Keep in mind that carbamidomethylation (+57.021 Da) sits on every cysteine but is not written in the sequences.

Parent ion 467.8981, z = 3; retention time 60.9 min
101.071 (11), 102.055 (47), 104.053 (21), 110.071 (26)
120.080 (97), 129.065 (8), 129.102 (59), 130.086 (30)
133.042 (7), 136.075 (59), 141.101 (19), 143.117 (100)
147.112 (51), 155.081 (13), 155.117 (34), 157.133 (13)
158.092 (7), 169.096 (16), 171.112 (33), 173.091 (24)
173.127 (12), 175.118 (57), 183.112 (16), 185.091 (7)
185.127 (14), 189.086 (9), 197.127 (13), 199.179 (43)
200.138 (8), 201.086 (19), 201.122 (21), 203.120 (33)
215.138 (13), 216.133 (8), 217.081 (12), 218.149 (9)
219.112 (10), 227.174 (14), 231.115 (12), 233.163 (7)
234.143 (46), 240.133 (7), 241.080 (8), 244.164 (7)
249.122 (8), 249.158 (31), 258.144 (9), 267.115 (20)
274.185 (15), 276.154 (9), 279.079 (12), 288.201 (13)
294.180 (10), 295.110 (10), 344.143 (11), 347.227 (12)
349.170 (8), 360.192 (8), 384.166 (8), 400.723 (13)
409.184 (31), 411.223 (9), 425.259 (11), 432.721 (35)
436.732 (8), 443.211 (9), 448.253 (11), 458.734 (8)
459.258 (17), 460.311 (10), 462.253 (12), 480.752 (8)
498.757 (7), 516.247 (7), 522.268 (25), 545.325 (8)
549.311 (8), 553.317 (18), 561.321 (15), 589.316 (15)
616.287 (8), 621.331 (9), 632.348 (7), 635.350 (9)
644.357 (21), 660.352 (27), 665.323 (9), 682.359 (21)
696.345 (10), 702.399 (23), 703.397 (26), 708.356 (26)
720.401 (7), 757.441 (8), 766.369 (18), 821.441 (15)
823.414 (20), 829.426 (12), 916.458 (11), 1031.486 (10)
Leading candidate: GLAEDSFEQHIR 99%
Elemental formula: C60H92N18O21
Mass error: +2.9 ppm
Intensity explained: 27%
Bonds covered: 9 of 11
Protein match: Nucleoporin 88 (NUP88, A0A671XLS3)
Position in protein: 500-511
Taxon: Sparus aurata
Neutral mass: 1400.672 Da
Marked peaks: 101.07 = Imm-Q; 102.06 = Imm-E; 110.07 = Imm-H; 120.08 = Imm-F; 143.12 = a2; 158.09 = y1-NH3; 171.11 = b2; 175.12 = y1; 288.20 = y2; 425.26 = y3; 458.73 = y7^2; 516.25 = y8^2; 553.32 = y4; 616.29 = y10^2; 682.36 = y5; 829.43 = y6; 916.46 = y7; 1031.49 = y8
Probably mixed in: ILM[Oxidation]VLDSK/2 at m/z 467.77, with 147.11 = y1; 227.17 = b2; 234.14 = y2; 349.17 = y3; 462.25 = y4; 561.32 = y5; 708.36 = y6; 821.44 = y7

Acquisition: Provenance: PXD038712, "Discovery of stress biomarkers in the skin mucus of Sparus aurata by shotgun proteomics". Organism: Sparus aurata. Recorded for this sample: material: skin mucus; treatment: hypoxia. Protein digestion was performed with trypsin. Source instrument: Q Exactive.